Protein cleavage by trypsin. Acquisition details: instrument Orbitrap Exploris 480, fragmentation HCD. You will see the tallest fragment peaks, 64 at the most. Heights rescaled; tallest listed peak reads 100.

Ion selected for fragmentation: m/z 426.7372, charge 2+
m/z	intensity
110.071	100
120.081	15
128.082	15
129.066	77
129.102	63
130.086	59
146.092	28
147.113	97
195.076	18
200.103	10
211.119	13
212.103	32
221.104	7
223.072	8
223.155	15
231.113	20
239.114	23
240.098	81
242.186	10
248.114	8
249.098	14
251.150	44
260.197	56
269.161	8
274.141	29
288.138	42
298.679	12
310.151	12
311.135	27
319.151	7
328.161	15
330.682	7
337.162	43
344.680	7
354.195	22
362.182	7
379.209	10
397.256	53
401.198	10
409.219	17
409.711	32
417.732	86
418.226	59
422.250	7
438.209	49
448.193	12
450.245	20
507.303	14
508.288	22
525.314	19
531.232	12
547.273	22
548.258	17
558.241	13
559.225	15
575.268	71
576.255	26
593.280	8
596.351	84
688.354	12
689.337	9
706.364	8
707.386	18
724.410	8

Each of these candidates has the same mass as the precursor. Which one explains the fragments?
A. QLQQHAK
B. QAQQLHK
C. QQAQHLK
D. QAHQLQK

Selected: C, QQAQHLK. Matched b and y ions stand at 3 for A, 7 for B, 10 for C and 5 for D.

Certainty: almost certain
What each peak is:
- H immonium, 110.071
- y(1)-H2O+, 129.102
- y(1)-NH3+, 130.086
- y(1)+, 147.113
- internal QA, 200.103
- internal HL-CO, 223.155
- b(2)-H2O+, 239.114
- b(2)-NH3+, 240.098
- y(2)-H2O+, 242.186
- internal HL, 251.150
- y(2)+, 260.197
- b(5)-H2O++, 288.138
- y(5)++, 298.679
- b(3)-H2O+, 310.151
- b(3)-NH3+, 311.135
- b(3)+, 328.161
- internal AQH, 337.162
- b(6)-H2O++, 344.680
- y(6)-NH3++, 354.195
- internal QHL, 379.209
- y(3)+, 397.256
- parent-H2O++, 417.732
- parent-NH3++, 418.226
- b(4)-H2O+, 438.209
- internal AQHL, 450.245
- y(4)-H2O+, 507.303
- y(4)-NH3+, 508.288
- y(4)+, 525.314
- b(5)-H2O+, 575.268
- b(5)-NH3+, 576.255
- b(5)+, 593.280
- y(5)+, 596.351
- b(6)-H2O+, 688.354
- b(6)-NH3+, 689.337
- b(6)+, 706.364
- y(6)-NH3+, 707.386
- y(6)+, 724.410